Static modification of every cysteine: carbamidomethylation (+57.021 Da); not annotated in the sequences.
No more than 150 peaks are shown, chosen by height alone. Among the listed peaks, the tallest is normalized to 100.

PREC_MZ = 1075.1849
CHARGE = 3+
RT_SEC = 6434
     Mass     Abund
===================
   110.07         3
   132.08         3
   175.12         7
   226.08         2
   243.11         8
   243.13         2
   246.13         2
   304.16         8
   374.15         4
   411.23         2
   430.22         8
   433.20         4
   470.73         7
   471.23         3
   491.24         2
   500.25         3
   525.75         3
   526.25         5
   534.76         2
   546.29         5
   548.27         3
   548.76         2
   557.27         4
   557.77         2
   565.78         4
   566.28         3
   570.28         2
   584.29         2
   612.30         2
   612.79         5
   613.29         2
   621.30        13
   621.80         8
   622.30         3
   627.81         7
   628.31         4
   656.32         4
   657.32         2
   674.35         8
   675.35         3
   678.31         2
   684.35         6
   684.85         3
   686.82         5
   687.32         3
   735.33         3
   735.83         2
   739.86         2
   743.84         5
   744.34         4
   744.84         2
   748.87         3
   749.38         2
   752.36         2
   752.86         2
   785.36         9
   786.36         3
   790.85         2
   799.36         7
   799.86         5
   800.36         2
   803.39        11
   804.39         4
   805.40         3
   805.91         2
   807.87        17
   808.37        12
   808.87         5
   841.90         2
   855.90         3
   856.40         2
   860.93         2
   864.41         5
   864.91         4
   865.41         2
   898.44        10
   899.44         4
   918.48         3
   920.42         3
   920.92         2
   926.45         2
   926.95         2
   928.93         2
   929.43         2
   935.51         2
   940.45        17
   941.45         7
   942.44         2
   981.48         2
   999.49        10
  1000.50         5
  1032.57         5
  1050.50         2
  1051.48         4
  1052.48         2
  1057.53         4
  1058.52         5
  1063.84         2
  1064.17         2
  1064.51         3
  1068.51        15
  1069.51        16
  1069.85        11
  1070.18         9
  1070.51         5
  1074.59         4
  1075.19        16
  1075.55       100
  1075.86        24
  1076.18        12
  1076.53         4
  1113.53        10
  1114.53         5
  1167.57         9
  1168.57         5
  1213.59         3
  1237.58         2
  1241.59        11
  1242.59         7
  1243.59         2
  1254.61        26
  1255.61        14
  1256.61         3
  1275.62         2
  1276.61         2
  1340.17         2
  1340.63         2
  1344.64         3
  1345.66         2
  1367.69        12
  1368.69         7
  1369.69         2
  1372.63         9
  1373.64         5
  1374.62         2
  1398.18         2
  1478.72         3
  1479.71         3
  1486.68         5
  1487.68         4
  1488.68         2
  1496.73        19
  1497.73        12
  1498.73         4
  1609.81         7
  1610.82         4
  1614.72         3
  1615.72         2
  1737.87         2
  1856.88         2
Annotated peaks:
ion	m/z
imm H	110.07
y1	175.12
internal NQ	243.11
internal EL	243.13
a2	246.13
y2	304.16
internal NQM	374.15
b3	430.22
y3	433.20
y7^2	470.73
y7^2 isotope	471.23
b8-H2O^2	491.24
b8^2	500.25
y8-H2O^2	525.75
y8-NH3^2	526.25
y8^2	534.76
y4	546.29
b9-H2O^2	548.27
b9-NH3^2	548.76
b9^2	557.27
b9^2 isotope	557.77
internal PEELT	570.28
y9^2	584.29
b10-H2O^2	612.30
b10-NH3^2	612.79
b10-NH3^2 isotope	613.29
b10^2	621.30
b10^2 isotope	621.80
b10^2 2nd isotope	622.30
y10^2	627.81
y10^2 isotope	628.31
b5	656.32
y5-NH3	657.32
y5	674.35
y5 isotope	675.35
b11-NH3^2	678.31
y11^2	684.35
y11^2 isotope	684.85
b11^2	686.82
b11^2 isotope	687.32
b12-NH3^2	735.33
b12-NH3^2 isotope	735.83
y12-H2O^2	739.86
b12^2	743.84
b12^2 isotope	744.34
b12^2 2nd isotope	744.84
y12^2	748.87
y12^2 isotope	749.38
b6	785.36
b6 isotope	786.36
b13-NH3^2	799.36
b13-NH3^2 isotope	799.86
b13-NH3^2 2nd isotope	800.36
y6	803.39
y6 isotope	804.39
y13^2	805.40
y13^2 isotope	805.91
b13^2	807.87
b13^2 isotope	808.37
b13^2 2nd isotope	808.87
b14-NH3^2	855.90
b14-NH3^2 isotope	856.40
y14-NH3^2	860.93
b14^2	864.41
b14^2 isotope	864.91
b14^2 2nd isotope	865.41
b7	898.44
b7 isotope	899.44
b15-NH3^2	920.42
b15-NH3^2 isotope	920.92
y15^2	926.45
y15^2 isotope	926.95
b15^2	928.93
b15^2 isotope	929.43
y7	940.45
y7 isotope	941.45
b8-H2O	981.48
b8	999.49
b8 isotope	1000.50
y8-H2O	1050.50
y8-NH3	1051.48
y8-NH3 isotope	1052.48
y8	1068.51
precursor-NH3^3	1069.51
precursor-NH3^3 isotope	1069.85
precursor-NH3^3 2nd isotope	1070.18
precursor-NH3^3 3rd isotope	1070.51
precursor^3	1075.19
b9	1113.53
b9 isotope	1114.53
y9	1167.57
y9 isotope	1168.57
a10	1213.59
y10-NH3	1237.58
b10	1241.59
b10 isotope	1242.59
b10 2nd isotope	1243.59
y10	1254.61
y10 isotope	1255.61
y10 2nd isotope	1256.61
y22-NH3^2	1340.63
a11	1344.64
y11	1367.69
y11 isotope	1368.69
y11 2nd isotope	1369.69
b11	1372.63
b11 isotope	1373.64
y12-H2O	1478.72
y12-NH3	1479.71
b12	1486.68
b12 isotope	1487.68
b12 2nd isotope	1488.68
y12	1496.73
y12 isotope	1497.73
y12 2nd isotope	1498.73
y13	1609.81
y13 isotope	1610.82
b13	1614.72
b13 isotope	1615.72
y14	1737.87
Peptide matches:
* CLRPEELTNQMNQIEISVQHEQLEER [99%]
Molecular formula: C133H219N41O48S2
Calculated mass: 3222.5398 Da
Precursor mass error: -2.1 ppm
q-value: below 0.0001
Protein match: Histone acetyltransferase type B catalytic subunit (Hat1, Q8BY71)
Neutral mass: 3222.533 Da
Order not fixed by the main ion series: C1-R3, P4-E5

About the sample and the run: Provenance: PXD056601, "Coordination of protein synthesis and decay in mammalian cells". The analysed material came from Mus musculus. Protease used: trypsin. Measured on Orbitrap Exploris 480 (HCD).